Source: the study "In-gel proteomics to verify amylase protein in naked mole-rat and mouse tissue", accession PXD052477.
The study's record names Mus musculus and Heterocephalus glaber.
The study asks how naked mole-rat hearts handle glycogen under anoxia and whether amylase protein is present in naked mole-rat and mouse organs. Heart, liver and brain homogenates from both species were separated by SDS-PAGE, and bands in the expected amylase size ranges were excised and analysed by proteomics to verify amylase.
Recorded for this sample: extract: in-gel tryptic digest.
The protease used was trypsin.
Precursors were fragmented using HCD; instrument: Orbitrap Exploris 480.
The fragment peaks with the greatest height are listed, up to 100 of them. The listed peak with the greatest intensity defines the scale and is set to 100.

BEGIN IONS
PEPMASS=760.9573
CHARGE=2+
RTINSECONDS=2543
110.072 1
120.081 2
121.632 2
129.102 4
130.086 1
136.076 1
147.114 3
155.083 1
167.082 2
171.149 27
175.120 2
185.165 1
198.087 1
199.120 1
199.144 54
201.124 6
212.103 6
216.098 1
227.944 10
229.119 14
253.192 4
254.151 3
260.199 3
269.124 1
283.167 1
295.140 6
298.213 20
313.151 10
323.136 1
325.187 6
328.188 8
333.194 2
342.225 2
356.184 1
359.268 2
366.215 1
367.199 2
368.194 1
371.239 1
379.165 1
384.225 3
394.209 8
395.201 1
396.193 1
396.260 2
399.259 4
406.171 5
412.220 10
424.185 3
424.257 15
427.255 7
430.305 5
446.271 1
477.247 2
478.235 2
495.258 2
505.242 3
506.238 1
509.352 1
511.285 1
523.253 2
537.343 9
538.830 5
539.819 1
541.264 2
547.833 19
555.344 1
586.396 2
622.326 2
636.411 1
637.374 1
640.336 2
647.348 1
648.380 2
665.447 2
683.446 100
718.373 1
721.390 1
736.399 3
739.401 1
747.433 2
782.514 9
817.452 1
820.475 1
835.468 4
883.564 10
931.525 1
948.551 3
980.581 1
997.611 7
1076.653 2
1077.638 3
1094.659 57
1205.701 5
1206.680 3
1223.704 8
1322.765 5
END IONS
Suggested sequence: VVVEPNTVPGVAVIK
Confidence: 99%
Could also be: none close
Calculated monoisotopic mass: 1519.8974 Da; Precursor mass error: +1.8 ppm; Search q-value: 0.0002; Taxon: Heterocephalus glaber; Neutral mass: 1519.900 Da; Order not fixed by the main ion series: G10-V11
Annotated peaks: 129.10 = y1-H2O, 130.09 = y1-NH3, 147.11 = y1, 155.08 = int PG, 171.15 = a2, 198.09 = int NT-H2O, 199.14 = b2, 201.12 = int TV, 212.10 = int PN, 216.10 = int NT, 229.12 = int VE, 254.15 = int VPG, 260.20 = y2, 295.14 = int PNT-H2O, 298.21 = b3, 313.15 = int PNT, 325.19 = int PGVA, 328.19 = int VVE, 342.23 = y7++, 359.27 = y3, 399.26 = a4, 412.22 = int PNTV, 424.26 = int PGVAV, 427.26 = b4, 430.31 = y4, 537.34 = int PGVAVI, 538.83 = y11-H2O++, 547.83 = y11++, 586.40 = y6, 683.45 = y7, 721.39 = b7-H2O, 739.40 = b7, 782.51 = y8, 883.56 = y9, 980.58 = y10-NH3, 997.61 = y10, 1076.65 = y11-H2O, 1077.64 = y11-NH3, 1094.66 = y11, 1205.70 = y12-H2O, 1206.68 = y12-NH3, 1223.70 = y12, 1322.77 = y13